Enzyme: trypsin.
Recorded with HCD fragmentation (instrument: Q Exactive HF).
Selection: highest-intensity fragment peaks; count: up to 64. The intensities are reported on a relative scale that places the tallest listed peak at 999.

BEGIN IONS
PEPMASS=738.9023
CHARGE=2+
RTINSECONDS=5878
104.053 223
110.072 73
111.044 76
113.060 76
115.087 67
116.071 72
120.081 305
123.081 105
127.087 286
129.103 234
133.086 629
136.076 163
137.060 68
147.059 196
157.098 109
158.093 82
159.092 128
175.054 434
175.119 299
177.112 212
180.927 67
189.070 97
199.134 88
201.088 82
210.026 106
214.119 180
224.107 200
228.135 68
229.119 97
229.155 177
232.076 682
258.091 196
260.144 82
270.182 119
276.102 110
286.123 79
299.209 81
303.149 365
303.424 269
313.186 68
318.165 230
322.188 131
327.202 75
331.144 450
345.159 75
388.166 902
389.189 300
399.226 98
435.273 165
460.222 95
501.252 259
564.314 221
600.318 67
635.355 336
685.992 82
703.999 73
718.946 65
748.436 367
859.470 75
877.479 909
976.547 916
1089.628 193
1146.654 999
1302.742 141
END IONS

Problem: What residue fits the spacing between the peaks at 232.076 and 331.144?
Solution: Measured gap 99.068 versus residue mass 99.068: a match to valine (V).

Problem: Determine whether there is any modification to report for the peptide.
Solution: Yes, specifically carbamylation on the N-terminus.

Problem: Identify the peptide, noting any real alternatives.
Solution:
* [Carbamyl]-MGVGLVELAELFR (90%)

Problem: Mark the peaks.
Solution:
mz,ion
104.05,imm M
120.08,imm F
129.10,internal GV-CO
147.06,a(1)
157.10,internal GV
158.09,y(1)-NH3
175.05,b(1)
175.12,y(1)
201.09,internal AE
214.12,internal GVG
229.12,internal VE
232.08,b(2)
270.18,internal VGL
303.15,a(3)
322.19,y(2)
327.20,internal GVGL
331.14,b(3)
388.17,b(4)
399.23,internal GLVE
435.27,y(3)
501.25,b(5)
564.31,y(4)
600.32,b(6)
635.36,y(5)
748.44,y(6)
859.47,y(7)-H2O
877.48,y(7)
976.55,y(8)
1089.63,y(9)
1146.65,y(10)
1302.74,y(12)

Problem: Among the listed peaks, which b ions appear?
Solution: b1, b2, b3, b4, b5 and b6.